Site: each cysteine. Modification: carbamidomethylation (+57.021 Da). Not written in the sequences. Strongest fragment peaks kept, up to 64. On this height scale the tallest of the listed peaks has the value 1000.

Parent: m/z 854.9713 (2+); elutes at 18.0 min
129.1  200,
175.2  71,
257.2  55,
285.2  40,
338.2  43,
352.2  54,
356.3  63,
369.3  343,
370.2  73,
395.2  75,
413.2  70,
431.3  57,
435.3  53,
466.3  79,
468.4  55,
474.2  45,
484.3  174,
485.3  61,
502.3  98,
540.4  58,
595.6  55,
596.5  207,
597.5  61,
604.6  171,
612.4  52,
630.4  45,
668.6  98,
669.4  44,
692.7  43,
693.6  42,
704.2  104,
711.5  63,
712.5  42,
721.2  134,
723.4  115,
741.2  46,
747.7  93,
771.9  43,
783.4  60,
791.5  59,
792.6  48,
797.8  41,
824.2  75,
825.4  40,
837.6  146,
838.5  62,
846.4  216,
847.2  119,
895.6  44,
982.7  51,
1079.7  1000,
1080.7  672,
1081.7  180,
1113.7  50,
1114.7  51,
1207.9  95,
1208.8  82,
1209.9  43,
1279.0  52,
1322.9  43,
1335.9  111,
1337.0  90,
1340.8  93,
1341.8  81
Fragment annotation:
y1 175.2
b4-H2O 285.2
y3-NH3 352.2
b5-H2O 356.3
y3 369.3
y3 isotope 370.2
b6-H2O 413.2
b6 431.3
y4 468.4
a7 474.2
b7-H2O 484.3
b7 502.3
y10^2 540.4
y5 596.5
y5 isotope 597.5
y11^2 604.6
b8-H2O 612.4
b8 630.4
y13^2 668.6
y14^2 704.2
y6 711.5
y15^2 747.7
precursor-H2O^2 846.4
y8 895.6
y9 982.7
y10 1079.7
y10 isotope 1080.7
b13 1113.7
y11 1207.9
y11 isotope 1208.8
y12 1279.0
b15-H2O 1322.9
y13 1335.9
y13 isotope 1337.0
b15 1340.8
b15 isotope 1341.8
Call: GSASAGAKPSALDKVPPR [confident]
Theoretical neutral mass: 1707.9268 Da | Explained intensity: 70% | Cleavages seen: 13 of 17 | Taxon: Toxoplasma gondii | Measured neutral mass: 1707.928 Da

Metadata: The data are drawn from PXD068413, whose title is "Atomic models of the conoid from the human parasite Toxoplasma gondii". Sample from Toxoplasma gondii. Digestion: trypsin. Data acquired on Orbitrap Eclipse. Fragment m/z values are accurate only to about 0.5.